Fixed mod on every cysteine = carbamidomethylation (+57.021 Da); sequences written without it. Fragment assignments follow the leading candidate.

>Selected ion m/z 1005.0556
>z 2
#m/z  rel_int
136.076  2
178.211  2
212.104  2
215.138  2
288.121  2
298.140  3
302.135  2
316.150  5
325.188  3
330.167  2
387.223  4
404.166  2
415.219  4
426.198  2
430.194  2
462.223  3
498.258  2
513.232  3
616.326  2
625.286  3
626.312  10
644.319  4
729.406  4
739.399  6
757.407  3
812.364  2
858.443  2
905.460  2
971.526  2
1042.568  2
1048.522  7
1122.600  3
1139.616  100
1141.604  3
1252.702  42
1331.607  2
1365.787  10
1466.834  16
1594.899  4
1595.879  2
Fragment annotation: 729.41 = y6, 858.44 = y7, 971.53 = y8, 1042.57 = y9, 1139.62 = y10, 1252.70 = y11, 1365.79 = y12, 1466.83 = y13, 1594.90 = y14, 316.15 = b3, 415.22 = b4, 644.32 = b6, 757.41 = b7, 1122.60 = y10-NH3, 298.14 = b3-H2O, 626.31 = b6-H2O, 739.40 = b7-H2O, 387.22 = a4, 616.33 = a6, 215.14 = internal TI, 302.14 = internal SN[+0.9840]V, 430.19 = internal SN[+0.9840]VQ
Proposed peptide: ISN[+0.9840]VQTIIPALELANQQR
Confidence in the match: 95%
PTMs: deamidation on N3
Theoretical neutral mass: 2008.0953 Da
Measured neutral mass: 2008.097 Da

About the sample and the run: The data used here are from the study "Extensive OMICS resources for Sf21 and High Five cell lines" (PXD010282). Species in the dataset: Spodoptera frugiperda and Trichoplusia ni. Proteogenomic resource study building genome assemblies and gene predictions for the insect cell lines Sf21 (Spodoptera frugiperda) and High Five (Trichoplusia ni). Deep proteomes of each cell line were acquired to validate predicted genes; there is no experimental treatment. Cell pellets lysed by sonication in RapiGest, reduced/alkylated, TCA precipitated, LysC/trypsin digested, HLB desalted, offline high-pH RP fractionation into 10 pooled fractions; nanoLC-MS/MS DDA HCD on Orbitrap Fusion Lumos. Sample details: strain: High Five; material: cells; extract: tryptic peptides, high pH reversed-phase prefractionated; method: MaxQuant Andromeda peak list, HCD FTMS. Digestion of the proteins employed trypsin. The peak lists were processed by MaxQuant, which moves fragments of known charge to their 1+ m/z.